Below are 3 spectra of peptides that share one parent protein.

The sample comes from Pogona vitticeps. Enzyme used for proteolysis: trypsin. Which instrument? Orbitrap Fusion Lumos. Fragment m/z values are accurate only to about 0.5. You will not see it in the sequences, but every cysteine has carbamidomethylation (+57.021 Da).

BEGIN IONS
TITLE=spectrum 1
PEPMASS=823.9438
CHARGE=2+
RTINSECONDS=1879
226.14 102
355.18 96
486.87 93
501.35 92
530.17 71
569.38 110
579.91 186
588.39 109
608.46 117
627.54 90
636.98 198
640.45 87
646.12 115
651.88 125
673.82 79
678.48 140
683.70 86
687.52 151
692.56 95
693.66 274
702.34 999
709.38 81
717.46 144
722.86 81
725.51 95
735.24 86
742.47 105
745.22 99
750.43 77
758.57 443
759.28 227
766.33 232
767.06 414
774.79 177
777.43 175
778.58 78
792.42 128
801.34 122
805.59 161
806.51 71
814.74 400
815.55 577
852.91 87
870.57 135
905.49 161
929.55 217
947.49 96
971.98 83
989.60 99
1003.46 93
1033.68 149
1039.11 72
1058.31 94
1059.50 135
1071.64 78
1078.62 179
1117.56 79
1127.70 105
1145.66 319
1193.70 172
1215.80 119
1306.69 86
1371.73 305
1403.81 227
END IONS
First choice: DKPLCKKHAHSVNI (high)
Fragment annotation: {"569.38": "y5", "640.45": "y6", "777.43": "y7", "905.49": "y8", "1033.68": "y9", "1193.70": "y10", "1306.69": "y11", "1403.81": "y12", "702.34": "y12 2+", "742.47": "b6", "870.57": "b7", "1078.62": "b9", "1215.80": "b10", "608.46": "b10 2+", "651.88": "b11 2+", "758.57": "b13 2+", "226.14": "b2-H2O", "725.51": "b6-NH3", "989.60": "b8-H2O", "814.74": "parent-H2O 2+", "778.58": "y7 isotope"}

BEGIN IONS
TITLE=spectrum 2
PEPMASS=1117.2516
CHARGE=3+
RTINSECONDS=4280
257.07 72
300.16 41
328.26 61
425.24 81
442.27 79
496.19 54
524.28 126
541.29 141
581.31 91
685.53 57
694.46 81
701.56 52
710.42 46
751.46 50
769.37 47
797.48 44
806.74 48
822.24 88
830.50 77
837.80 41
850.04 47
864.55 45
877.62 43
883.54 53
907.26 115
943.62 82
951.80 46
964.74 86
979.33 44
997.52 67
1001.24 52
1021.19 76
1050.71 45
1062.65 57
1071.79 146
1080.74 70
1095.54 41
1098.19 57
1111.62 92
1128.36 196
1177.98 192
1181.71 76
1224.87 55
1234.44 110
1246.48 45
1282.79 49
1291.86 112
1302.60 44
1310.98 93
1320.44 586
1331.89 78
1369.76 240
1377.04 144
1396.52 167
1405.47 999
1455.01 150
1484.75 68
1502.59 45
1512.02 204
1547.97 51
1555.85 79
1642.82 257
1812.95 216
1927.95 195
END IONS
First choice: AANANVGIGDIVLTIDGISADGMTHLEAQNKIK (high)
Fragment annotation: {"701.56": "y6", "830.50": "y7", "943.62": "y8", "1080.74": "y9", "1181.71": "y10", "1369.76": "y12", "685.53": "y12 2+", "1484.75": "y13", "1555.85": "y14", "1642.82": "y15", "822.24": "y15 2+", "1812.95": "y17", "907.26": "y17 2+", "1927.95": "y18", "964.74": "y18 2+", "1021.19": "y19 2+", "1071.79": "y20 2+", "1128.36": "y21 2+", "1177.98": "y22 2+", "1234.44": "y23 2+", "1291.86": "y24 2+", "1320.44": "y25 2+", "1377.04": "y26 2+", "1405.47": "y27 2+", "1455.01": "y28 2+", "1512.02": "y29 2+", "257.07": "b3", "328.26": "b4", "442.27": "b5", "541.29": "b6", "883.54": "b10", "1095.54": "b12", "1282.79": "y24-H2O 2+", "1396.52": "y27-H2O 2+", "425.24": "b5-NH3", "524.28": "b6-NH3", "581.31": "b7-NH3", "694.46": "b8-NH3", "751.46": "b9-NH3", "1111.62": "parent-H2O 3+"}

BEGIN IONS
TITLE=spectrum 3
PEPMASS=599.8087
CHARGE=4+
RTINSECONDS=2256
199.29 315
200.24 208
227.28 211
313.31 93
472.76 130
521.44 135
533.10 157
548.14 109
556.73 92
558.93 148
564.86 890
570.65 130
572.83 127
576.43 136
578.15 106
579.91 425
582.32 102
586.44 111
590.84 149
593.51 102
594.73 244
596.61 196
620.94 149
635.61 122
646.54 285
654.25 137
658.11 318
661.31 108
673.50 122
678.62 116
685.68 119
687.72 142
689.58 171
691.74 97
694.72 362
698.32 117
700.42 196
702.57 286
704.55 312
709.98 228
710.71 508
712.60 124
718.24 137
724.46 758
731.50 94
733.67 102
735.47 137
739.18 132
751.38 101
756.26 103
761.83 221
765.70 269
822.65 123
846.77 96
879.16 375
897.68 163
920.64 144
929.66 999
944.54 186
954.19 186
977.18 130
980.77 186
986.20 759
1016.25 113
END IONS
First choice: ILAQITGTEHM[Oxidation]KEPEPDNTKK (fairly high)
Fragment annotation: {"702.57": "y6", "593.51": "y10 2+", "879.16": "y15 2+", "929.66": "y16 2+", "986.20": "y17 2+", "724.46": "y19 3+", "227.28": "b2", "533.10": "b10 2+", "954.19": "b17 2+", "521.44": "b5-H2O", "199.29": "a2", "658.11": "y17 3+ or y11-H2O 2+"}

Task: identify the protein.
PDZ and LIM domain protein 5 isoform X1 (PDLIM5, A0ABM5GK33).

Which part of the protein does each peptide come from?
AANANVGIGDIVLTIDGISADGMTHLEAQNKIK (39-71), ILAQITGTEHMKEPEPDNTKK (303-323), DKPLCKKHAHSVNI (886-899).

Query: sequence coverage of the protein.
In residues: 68 of 899, or 8%.